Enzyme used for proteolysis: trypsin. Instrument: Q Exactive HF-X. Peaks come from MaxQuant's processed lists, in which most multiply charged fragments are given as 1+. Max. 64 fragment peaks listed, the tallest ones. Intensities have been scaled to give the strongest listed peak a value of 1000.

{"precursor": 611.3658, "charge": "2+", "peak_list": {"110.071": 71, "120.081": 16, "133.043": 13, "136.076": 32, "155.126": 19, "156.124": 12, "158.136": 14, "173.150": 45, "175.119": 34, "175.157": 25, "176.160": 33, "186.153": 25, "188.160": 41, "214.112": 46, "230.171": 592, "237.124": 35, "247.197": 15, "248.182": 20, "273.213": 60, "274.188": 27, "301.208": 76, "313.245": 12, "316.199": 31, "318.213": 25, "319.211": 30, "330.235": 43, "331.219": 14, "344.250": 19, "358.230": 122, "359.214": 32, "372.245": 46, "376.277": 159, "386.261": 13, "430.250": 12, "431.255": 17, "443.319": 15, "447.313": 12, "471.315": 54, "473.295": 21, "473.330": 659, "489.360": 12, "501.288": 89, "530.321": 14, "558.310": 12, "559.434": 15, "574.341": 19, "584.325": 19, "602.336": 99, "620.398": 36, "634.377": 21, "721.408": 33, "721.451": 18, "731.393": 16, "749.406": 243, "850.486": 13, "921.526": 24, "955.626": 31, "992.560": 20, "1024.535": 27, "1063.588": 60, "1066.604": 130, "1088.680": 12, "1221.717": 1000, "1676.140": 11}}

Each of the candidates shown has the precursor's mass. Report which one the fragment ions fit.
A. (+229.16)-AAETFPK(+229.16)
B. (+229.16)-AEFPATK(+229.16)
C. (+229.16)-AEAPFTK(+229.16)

Answer A: (+229.16)-AAETFPK(+229.16). Compare the matched b and y ions: 11 for A, 4 for B and 6 for C.

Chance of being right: 99%
Ion assignments:
m/z 376.277: y1 +K(+229.16)
m/z 473.330: y2 +P
m/z 620.398: y3 +F
m/z 721.451: y4 +T
m/z 850.486: y5 +E
m/z 921.526: y6 +A
m/z 301.208: b1 +(+229.16)-A
m/z 372.245: b2 +A
m/z 501.288: b3 +E
m/z 602.336: b4 +T
m/z 749.406: b5 +F
m/z 584.325: b4-H2O
m/z 731.393: b5-H2O
m/z 273.213: a1
m/z 344.250: a2
m/z 473.295: a3
m/z 574.341: a4
m/z 721.408: a5
m/z 120.081: imm F
m/z 230.171: tag ion